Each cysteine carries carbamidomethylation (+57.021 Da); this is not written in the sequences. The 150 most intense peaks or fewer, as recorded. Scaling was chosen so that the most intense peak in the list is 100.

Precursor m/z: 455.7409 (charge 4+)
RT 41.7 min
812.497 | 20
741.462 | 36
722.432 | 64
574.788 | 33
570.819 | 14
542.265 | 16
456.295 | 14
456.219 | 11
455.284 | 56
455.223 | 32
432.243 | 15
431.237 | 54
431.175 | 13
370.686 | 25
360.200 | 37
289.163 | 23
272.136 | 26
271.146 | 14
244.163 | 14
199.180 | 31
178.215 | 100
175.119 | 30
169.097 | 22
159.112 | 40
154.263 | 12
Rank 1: LLK[+114.0429]SNHPEDLQAANR 90%
Mods: a diglycine remnant of ubiquitin on K3
Elemental formula: C76H126N26O26
Monoisotopic mass: 1818.9337 Da
Mass error: +0.5 ppm
Intensity explained: 35%
Bond coverage: 5 of 14
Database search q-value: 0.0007
Protein: ADP-ribosylation factor-binding protein GGA2 (GGA2, Q9UJY4)
Location: 198-212
Matched peaks:
  431.237 y4
  360.200 y3
  574.788 b9^2+
  199.180 a2
  175.119 y1
  272.136 y2-NH3
  289.163 y2
  542.265 y5-NH3
  432.243 y4 isotope

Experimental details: The analysed material came from Homo sapiens. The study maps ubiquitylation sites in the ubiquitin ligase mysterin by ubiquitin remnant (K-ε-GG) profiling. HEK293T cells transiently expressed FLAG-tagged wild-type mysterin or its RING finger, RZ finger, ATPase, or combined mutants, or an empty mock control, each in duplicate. Conditions of this sample: strain: HEK293T; material: cells; genotype: mysterin RING finger mutant (H4014N) overexpression; extract: K-ε-GG ubiquitin remnant peptide enrichment. The protein sample was treated with trypsin for digestion. The mass spectrometer used was Orbitrap Fusion Lumos, with HCD as the fragmentation method.